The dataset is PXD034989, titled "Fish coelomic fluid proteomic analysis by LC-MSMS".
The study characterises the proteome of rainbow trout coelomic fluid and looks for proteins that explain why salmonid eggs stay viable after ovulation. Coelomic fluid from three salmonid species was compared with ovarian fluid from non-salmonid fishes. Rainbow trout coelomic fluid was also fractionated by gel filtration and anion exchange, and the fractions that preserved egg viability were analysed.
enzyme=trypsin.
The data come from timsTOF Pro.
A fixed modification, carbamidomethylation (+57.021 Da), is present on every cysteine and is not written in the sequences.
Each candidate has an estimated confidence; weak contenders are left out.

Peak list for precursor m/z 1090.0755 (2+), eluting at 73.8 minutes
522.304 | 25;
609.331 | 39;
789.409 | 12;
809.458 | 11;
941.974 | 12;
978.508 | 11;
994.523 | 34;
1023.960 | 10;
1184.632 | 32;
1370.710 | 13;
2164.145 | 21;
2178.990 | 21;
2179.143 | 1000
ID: VVVSHSLSWPGGLAVDTLGER, fairly high, 90%
PTMs: none
Molecular formula: C97H155N27O30
Theoretical neutral mass: 2178.1433 Da
Precursor error: -3.2 ppm
Bond coverage: 5 of 20
Residues the ladder does not order: V1-H5, L7-S8, P10-A14, V15-R21
Matched peaks: 522.304: b5 | 609.331: b6 | 789.409: y7 | 809.458: b8 | 1184.632: y12 | 1370.710: y13 | 2179.143: p